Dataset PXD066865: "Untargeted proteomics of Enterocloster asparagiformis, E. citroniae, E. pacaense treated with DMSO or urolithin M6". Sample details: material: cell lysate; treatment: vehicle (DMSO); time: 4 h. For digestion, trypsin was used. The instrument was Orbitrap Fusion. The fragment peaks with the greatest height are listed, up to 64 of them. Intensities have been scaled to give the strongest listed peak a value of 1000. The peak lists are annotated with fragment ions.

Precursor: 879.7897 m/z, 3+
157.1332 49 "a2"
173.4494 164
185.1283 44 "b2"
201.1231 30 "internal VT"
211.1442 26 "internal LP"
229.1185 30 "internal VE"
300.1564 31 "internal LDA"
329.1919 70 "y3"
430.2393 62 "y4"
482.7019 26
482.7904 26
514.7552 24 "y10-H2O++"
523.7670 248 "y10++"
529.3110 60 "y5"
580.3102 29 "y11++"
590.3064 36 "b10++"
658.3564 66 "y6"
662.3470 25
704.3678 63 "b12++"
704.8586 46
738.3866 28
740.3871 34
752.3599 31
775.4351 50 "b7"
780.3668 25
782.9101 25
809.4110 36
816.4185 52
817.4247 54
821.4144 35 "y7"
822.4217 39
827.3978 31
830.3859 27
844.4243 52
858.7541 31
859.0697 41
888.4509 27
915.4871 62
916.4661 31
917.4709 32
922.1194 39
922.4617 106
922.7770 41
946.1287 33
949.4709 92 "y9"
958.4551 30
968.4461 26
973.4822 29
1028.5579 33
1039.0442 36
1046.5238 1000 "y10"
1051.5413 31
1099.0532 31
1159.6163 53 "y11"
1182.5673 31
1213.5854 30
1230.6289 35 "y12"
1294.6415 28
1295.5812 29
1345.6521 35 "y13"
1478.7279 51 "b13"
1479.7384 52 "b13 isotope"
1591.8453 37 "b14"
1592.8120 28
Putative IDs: {"IAKVEYAFQELDALPAGYEVTPGR": "99%"}
Formula: C121H185N29O37
Error: -0.5 ppm
Explained intensity: 60%
Backbone bonds with an ion: 13 of 23
Measured neutral mass: 2636.347 Da
Stretches of unproven order: I1-A2, K3-A7, F8-E10, A16-G17, P22-R24